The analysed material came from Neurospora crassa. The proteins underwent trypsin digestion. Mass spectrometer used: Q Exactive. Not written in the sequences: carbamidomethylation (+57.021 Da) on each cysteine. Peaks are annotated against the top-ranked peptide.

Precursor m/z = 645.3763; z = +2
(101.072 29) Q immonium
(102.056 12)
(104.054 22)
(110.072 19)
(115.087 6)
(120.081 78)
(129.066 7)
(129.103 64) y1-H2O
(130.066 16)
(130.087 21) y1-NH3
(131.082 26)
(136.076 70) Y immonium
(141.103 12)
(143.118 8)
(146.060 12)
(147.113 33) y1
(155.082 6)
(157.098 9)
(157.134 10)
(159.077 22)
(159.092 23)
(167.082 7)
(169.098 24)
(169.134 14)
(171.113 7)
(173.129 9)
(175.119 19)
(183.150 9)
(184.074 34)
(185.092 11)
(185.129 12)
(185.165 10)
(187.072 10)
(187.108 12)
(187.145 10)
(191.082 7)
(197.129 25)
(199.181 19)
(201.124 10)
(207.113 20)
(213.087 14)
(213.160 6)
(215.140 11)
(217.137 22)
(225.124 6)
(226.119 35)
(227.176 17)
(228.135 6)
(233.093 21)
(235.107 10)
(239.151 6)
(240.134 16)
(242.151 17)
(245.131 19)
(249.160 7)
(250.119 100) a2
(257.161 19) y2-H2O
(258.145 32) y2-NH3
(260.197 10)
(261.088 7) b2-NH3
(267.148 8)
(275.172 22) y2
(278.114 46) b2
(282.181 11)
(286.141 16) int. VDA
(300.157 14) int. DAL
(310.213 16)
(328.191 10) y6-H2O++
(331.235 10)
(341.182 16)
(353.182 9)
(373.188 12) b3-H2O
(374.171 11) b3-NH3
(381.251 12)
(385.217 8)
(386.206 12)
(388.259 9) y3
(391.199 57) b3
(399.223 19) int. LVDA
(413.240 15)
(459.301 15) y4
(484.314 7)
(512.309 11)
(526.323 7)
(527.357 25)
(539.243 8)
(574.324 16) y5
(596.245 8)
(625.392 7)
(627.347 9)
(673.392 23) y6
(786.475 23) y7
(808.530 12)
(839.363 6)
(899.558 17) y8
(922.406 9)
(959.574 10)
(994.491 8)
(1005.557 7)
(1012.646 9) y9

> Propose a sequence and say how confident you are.
  NYLLLVDALQK 0.99

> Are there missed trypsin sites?
Missed sites: 0.

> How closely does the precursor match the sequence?
Theoretical m/z = 645.3768, thus error = -0.8 ppm.

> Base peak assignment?
You are looking at a2 at m/z 250.119, which corresponds to the first 2 residues (NY), charge 1+, minus CO.